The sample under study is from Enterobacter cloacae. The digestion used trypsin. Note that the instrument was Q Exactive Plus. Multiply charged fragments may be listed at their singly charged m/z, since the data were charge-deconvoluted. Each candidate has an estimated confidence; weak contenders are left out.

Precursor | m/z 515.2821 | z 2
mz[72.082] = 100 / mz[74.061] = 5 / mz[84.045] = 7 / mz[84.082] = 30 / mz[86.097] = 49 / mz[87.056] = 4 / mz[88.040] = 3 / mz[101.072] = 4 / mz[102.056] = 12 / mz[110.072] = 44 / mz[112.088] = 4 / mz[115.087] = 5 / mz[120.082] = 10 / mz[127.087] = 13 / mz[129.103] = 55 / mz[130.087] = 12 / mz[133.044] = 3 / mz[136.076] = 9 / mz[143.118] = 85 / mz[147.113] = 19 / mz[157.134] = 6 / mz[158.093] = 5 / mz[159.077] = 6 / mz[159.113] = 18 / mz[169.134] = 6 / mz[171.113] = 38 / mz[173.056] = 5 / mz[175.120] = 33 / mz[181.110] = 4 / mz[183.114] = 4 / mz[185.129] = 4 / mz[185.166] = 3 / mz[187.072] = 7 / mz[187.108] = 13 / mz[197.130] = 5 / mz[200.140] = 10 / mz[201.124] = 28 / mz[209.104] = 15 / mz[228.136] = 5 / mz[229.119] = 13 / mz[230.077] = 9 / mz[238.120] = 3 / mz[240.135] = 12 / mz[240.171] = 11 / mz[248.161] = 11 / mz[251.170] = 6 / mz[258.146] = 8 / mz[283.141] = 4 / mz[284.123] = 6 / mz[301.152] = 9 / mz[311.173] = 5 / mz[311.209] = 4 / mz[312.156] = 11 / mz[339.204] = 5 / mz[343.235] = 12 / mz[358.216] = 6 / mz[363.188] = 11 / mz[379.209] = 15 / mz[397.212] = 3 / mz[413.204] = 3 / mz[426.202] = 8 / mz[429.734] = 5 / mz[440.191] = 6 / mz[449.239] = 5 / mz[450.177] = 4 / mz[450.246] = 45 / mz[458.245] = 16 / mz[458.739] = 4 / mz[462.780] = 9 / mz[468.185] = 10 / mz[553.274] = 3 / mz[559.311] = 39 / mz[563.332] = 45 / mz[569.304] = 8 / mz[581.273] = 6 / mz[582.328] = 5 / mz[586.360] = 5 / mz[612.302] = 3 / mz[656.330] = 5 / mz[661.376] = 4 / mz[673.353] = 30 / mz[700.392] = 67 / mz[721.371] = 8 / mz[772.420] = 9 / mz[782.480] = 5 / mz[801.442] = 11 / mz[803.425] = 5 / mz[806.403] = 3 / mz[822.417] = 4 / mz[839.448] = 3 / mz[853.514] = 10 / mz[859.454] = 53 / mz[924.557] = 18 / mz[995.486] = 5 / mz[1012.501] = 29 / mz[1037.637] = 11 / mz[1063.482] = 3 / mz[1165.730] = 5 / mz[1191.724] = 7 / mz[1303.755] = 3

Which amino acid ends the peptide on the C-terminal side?
K = lysine.

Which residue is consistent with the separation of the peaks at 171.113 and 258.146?
Observed difference: 87.033. Matching residue: serine (S). Residue mass: 87.032.

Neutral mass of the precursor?
1028.550 Da. Working: subtract the proton mass 1.00728 from the m/z, then multiply by 2.

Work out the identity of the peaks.
147.113: y1+
248.161: y2+
363.188: y3+
559.311: y5+
673.353: y6+
772.420: y7+
859.454: y8+
171.113: b2+
258.146: b3+
129.103: y1-H2O+
130.087: y1-NH3+
656.330: y6-NH3+
240.135: b3-H2O+
339.204: b4-H2O+
143.118: a2+
283.141: int(SVN-H2O)
301.152: int(SVN)
311.173: int(VNP)
312.156: int(PVD)
413.204: int(PVDT)
426.202: int(NPVD)
72.082: immonium V
74.061: immonium T
84.082: immonium K-NH3
87.056: immonium N
88.040: immonium D

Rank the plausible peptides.
AVSVNPVDTK
Probability: 99%

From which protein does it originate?
Zinc-type alcohol dehydrogenase-like protein (TUM16652_22200, A0ABD0BQ40), residues 37 to 46 (not unique: other genes encoding it, 4).